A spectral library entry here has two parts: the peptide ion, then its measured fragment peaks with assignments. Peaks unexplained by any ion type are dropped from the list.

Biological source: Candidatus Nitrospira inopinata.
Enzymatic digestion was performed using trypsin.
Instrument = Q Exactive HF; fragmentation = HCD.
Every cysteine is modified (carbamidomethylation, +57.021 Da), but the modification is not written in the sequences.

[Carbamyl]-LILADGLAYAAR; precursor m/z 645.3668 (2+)
```
Masse 129.103 Int. 32 a1;
Masse 136.076 Int. 5 imm. Y;
Masse 157.097 Int. 65 b1;
Masse 157.134 Int. 5 int. LA-CO;
Masse 158.093 Int. 4 y1-NH3;
Masse 175.119 Int. 22 y1;
Masse 185.129 Int. 5 int. LA;
Masse 199.181 Int. 15 int. IL-CO;
Masse 227.176 Int. 14 int. IL;
Masse 229.130 Int. 2 y2-NH3;
Masse 242.150 Int. 3 int. GLA;
Masse 242.187 Int. 13 a2;
Masse 246.156 Int. 7 y2;
Masse 270.182 Int. 100 b2;
Masse 286.140 Int. 2 int. DGL;
Masse 300.155 Int. 4 int. LAD;
Masse 317.194 Int. 8 y3;
Masse 355.271 Int. 3 a3;
Masse 357.177 Int. 8 int. LADG;
Masse 383.266 Int. 36 b3;
Masse 413.241 Int. 3 int. ILAD;
Masse 454.302 Int. 7 b4;
Masse 463.231 Int. 3 y4-NH3;
Masse 480.257 Int. 18 y4;
Masse 551.294 Int. 28 y5;
Masse 626.351 Int. 7 b6;
Masse 664.379 Int. 9 y6;
Masse 721.400 Int. 59 y7;
Masse 836.427 Int. 68 y8;
Masse 889.447 Int. 3 y9-H2O;
Masse 907.464 Int. 88 y9;
Masse 1002.532 Int. 4 y10-H2O;
Masse 1020.549 Int. 60 y10;
Masse 1133.629 Int. 9 y11
```
Match confidence: 90%

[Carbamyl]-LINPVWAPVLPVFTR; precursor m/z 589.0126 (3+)
```
Masse 129.103 Int. 29 a1;
Masse 157.097 Int. 35 b1;
Masse 159.092 Int. 12 imm. W;
Masse 169.134 Int. 37 int. PV-CO;
Masse 175.119 Int. 7 y1;
Masse 197.129 Int. 34 int. PV;
Masse 212.103 Int. 5 int. NP;
Masse 228.135 Int. 10 int. IN;
Masse 242.187 Int. 3 a2;
Masse 268.166 Int. 4 int. APV;
Masse 270.182 Int. 16 b2;
Masse 286.155 Int. 3 int. VW;
Masse 310.182 Int. 21 y5++;
Masse 310.213 Int. 6 int. PVL;
Masse 311.171 Int. 14 int. NPV;
Masse 366.723 Int. 3 y6++;
Masse 383.209 Int. 12 int. PVW;
Masse 384.226 Int. 11 b3;
Masse 406.210 Int. 6 y3-NH3;
Masse 423.235 Int. 16 y3;
Masse 424.257 Int. 3 int. INPV;
Masse 454.246 Int. 22 int. PVWA;
Masse 464.786 Int. 5 y8++;
Masse 481.278 Int. 6 b4;
Masse 497.253 Int. 6 int. NPVW;
Masse 522.304 Int. 12 y4;
Masse 580.346 Int. 7 b5;
Masse 602.328 Int. 5 y5-NH3;
Masse 619.357 Int. 100 y5;
Masse 650.367 Int. 3 int. PVWAPV;
Masse 732.443 Int. 22 y6;
Masse 766.424 Int. 4 b6;
Masse 820.438 Int. 3 b7-NH3;
Masse 831.510 Int. 6 y7;
Masse 837.464 Int. 5 b7;
Masse 928.563 Int. 53 y8;
Masse 999.602 Int. 18 y9;
Masse 1185.678 Int. 22 y10
```
Match confidence: 85%